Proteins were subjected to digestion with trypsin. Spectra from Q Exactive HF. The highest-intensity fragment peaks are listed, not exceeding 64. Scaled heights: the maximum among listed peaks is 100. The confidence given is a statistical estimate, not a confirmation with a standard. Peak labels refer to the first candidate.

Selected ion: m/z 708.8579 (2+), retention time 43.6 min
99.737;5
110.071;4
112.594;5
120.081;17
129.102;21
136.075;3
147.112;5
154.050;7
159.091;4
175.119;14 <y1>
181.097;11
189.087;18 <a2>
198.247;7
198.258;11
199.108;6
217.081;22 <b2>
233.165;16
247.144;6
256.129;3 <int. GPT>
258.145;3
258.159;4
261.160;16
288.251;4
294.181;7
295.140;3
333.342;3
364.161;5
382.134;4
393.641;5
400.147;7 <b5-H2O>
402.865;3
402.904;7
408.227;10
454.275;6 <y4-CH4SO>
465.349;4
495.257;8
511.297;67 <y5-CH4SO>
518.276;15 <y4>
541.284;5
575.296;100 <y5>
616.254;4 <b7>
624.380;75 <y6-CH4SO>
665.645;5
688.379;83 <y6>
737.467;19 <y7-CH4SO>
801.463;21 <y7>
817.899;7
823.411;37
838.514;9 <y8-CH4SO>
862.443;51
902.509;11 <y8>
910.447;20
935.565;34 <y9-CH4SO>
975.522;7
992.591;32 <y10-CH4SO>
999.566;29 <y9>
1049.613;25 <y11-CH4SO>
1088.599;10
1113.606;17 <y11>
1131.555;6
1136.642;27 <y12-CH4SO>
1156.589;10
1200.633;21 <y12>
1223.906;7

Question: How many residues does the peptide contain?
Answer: 14 residues long.

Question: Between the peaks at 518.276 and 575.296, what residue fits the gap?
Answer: The gap comes to 57.020. The residue that fits is glycine (G), residue mass 57.021.

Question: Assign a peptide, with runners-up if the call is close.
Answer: SESGGPTLLGPM[Oxidation]VR, 99%

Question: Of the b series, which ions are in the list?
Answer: b2 and b7.

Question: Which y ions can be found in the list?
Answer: y1, y4, y5, y6, y7, y8, y9, y11 and y12.

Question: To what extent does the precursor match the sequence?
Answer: Theory gives m/z 708.8612; the error is then -4.7 ppm.

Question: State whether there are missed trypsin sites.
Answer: It has none.